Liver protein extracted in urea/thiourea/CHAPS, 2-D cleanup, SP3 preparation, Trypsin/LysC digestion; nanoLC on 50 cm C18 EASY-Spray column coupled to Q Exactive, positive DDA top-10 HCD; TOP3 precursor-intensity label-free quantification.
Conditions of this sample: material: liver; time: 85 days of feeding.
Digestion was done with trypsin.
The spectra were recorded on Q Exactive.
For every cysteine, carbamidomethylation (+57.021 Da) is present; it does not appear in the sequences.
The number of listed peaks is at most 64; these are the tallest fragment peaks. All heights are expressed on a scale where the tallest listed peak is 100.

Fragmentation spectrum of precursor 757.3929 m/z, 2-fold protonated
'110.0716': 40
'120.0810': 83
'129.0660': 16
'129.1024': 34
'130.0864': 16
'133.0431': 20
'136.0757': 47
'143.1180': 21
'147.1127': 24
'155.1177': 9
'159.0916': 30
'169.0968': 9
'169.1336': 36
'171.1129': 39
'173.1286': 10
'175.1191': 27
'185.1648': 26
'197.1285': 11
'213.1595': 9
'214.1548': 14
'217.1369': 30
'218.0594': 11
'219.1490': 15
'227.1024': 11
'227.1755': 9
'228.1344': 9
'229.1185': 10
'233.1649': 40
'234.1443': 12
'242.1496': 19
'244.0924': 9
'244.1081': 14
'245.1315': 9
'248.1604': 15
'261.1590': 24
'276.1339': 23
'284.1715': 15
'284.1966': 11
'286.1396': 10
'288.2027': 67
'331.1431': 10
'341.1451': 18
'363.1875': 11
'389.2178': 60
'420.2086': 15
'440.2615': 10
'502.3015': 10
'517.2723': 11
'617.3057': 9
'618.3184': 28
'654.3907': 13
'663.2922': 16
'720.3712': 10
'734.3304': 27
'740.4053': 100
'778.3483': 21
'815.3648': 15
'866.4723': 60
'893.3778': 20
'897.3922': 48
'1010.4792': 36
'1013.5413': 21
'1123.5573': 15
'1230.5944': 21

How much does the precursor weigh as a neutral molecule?
1512.771 Da [(m/z − 1.00728) × 2].

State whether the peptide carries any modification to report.
No modification to report.

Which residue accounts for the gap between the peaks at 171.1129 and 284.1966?
The gap equals 113.0837 and corresponds to leucine or isoleucine (L/I), which has a residue mass of 113.0841.

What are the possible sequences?
  GLLGCFPDTIGVHK: 99%

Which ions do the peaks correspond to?
110.07	Imm-H
120.08	Imm-F
129.10	y(1)-H2O
130.09	y(1)-NH3
133.04	Imm-C(cam)
143.12	a(2)
147.11	y(1)
171.11	b(2)
284.17	y(2)
284.20	b(3)
331.14	LGC internal
440.26	y(4)
654.39	y(6)
720.37	y(13)-NH3^2
866.47	y(8)
1013.54	y(9)

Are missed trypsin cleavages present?
The peptide contains none.

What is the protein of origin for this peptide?
Sorting nexin (snx9b, A0A8C4GTW9), residues 532 to 545.

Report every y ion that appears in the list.
y1, y2, y4, y6, y8 and y9.